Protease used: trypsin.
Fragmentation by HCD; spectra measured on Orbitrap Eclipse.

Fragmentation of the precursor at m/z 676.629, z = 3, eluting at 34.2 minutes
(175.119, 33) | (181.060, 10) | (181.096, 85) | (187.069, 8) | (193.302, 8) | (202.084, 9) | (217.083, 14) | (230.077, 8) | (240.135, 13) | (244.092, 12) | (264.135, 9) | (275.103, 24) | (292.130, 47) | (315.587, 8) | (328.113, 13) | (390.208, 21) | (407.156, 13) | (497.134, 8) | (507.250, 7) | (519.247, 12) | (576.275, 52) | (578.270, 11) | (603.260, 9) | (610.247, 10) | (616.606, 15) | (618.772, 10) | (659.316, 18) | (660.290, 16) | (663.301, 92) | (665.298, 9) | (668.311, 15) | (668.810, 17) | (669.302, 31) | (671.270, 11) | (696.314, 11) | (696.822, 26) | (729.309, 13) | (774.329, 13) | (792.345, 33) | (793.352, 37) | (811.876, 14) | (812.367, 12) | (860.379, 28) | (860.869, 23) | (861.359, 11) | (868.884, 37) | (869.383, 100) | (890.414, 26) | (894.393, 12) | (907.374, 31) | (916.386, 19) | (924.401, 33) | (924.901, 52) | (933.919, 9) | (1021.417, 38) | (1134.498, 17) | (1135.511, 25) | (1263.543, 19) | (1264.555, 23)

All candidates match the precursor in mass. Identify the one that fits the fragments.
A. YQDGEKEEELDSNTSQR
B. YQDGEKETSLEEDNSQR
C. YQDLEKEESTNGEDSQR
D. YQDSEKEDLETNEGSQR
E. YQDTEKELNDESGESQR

E
For the b and y ions, the match counts are 5 for A, 6 for B, 6 for C, 6 for D and 16 for E.

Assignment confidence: 99%
Fragment ions: {"663.301": "y6", "576.275": "y5", "924.901": "y16-NH3++ 13C", "292.130": "b2", "1021.417": "y9", "868.884": "y15++", "924.401": "y16-NH3++", "792.345": "y7", "175.119": "y1", "907.374": "y8", "860.379": "y15-NH3++", "275.103": "b2-NH3", "1264.555": "y11 13C", "390.208": "y3", "1263.543": "y11", "1134.498": "y10", "217.083": "internal DT", "774.329": "y7-H2O", "407.156": "b3", "519.247": "y4", "894.393": "b7", "244.092": "internal QD", "696.314": "y12++", "610.247": "b10-NH3++", "618.772": "b10++", "202.084": "internal ND-CO", "264.135": "a2", "230.077": "internal ND", "187.069": "internal GE"}